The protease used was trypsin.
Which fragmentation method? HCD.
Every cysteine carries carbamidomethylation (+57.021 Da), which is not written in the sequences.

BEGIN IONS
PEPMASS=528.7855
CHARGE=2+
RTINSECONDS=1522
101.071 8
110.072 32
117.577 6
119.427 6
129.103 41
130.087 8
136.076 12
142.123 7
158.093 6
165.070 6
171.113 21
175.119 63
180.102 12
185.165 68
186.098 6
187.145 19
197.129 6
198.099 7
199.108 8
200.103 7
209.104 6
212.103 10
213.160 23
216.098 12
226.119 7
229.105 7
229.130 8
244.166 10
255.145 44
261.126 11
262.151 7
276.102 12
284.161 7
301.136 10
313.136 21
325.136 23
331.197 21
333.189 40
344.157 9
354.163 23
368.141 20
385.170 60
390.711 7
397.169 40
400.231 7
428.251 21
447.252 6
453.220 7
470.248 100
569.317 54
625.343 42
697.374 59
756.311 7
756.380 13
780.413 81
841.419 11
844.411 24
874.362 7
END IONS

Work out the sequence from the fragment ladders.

Precursor m/z = 528.7855, charge = 2+, neutral mass = 1055.556 Da.

From a start of water plus a proton (19.018), the y ions read from the C-terminal end:
y1 175.119: +156.101 = R
y2 262.151: +87.032 = S
y3 333.189: +71.038 = A
y4 470.248: +137.059 = H
y5 569.317: +99.069 = V
y6 697.374: +128.057 = Q
y7 844.411: +147.037 = M(+15.99)
Difference between MH+ and the last y ion: 212.15 = tentatively L/I + V, order unknown

That gives (212.15 Da)M[Oxidation]QVHASR; these steps do not settle the rest.

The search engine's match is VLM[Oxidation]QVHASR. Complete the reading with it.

VL accounts for the 212.15 gap (calc. 212.152).
Its calculated mass is 1055.555 Da, and the precursor gives 1055.556.

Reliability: 0.99
Marked peaks: 101.07 = immonium Q, 110.07 = immonium H, 158.09 = y1-NH3, 175.12 = y1, 185.17 = a2, 213.16 = b2, 262.15 = y2, 333.19 = y3, 453.22 = y4-NH3, 470.25 = y4, 569.32 = y5, 697.37 = y6, 780.41 = y7-CH4SO, 844.41 = y7